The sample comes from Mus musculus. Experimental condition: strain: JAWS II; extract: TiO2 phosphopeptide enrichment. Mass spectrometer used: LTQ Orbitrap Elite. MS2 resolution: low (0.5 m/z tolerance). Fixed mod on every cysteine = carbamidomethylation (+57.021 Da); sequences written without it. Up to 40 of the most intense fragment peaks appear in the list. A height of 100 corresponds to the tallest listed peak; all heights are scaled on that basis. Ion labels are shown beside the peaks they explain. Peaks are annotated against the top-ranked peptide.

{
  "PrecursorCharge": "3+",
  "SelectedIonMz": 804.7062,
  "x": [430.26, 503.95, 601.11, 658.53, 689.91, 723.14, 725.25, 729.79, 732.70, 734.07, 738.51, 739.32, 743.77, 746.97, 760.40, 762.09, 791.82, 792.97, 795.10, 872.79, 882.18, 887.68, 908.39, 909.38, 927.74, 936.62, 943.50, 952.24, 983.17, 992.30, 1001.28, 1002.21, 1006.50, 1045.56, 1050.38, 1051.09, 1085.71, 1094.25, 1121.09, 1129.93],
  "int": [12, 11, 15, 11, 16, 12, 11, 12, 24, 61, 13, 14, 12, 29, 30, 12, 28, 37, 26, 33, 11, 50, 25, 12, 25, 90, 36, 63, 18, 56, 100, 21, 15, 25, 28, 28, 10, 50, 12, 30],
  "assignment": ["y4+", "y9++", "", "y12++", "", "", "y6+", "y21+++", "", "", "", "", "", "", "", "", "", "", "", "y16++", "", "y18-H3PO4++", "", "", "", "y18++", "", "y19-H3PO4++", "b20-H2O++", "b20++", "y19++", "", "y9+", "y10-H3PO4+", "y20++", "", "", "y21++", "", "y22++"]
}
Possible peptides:
- GPASVEGALDLSDGHPPSKS(ph)PEGK 80%
- GPASVEGALDLSDGHPPS(ph)KSPEGK 15%
The fragments leave the site open.
From protein: Centrosomal protein 43 (Cep43, Q66JX5)
Location: 141-164
Taxon: Mus musculus
Observed mass: 2411.097 Da